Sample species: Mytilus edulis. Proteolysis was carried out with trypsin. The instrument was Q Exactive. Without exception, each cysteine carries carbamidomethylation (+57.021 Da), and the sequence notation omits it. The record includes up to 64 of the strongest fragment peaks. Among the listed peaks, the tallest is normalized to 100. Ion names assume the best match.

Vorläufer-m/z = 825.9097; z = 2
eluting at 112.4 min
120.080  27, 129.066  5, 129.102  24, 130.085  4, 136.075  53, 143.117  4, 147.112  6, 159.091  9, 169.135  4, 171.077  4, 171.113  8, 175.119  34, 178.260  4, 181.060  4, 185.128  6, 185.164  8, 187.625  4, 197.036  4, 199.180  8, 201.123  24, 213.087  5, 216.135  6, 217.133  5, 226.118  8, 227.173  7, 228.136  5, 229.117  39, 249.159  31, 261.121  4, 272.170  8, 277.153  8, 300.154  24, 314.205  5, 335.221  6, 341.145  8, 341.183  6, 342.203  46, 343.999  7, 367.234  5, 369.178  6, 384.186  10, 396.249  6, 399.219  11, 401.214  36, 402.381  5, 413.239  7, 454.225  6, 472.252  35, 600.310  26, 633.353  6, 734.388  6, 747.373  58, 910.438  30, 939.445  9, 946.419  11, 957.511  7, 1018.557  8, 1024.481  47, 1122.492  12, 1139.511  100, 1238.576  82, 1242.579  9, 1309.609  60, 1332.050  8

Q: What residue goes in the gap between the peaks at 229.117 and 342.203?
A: A gap of 113.086 fits leucine or isoleucine (L/I), residue mass 113.084.

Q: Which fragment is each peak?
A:
- 120.08: immonium F
- 136.08: immonium Y
- 143.12: int. AV-CO
- 171.11: int. AV
- 175.12: y1
- 185.13: int. LA
- 201.12: a2
- 229.12: b2
- 300.15: int. DLA
- 314.21: a3
- 342.20: b3
- 384.19: y3-NH3
- 401.21: y3
- 413.24: b4
- 472.25: y4
- 600.31: y5
- 747.37: y6
- 910.44: y7
- 1024.48: y8
- 1122.49: y9-NH3
- 1139.51: y9
- 1238.58: y10
- 1309.61: y11

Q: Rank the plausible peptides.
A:
* LDLAVDNYFQAPER [very strong]

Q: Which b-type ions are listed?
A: b2, b3 and b4.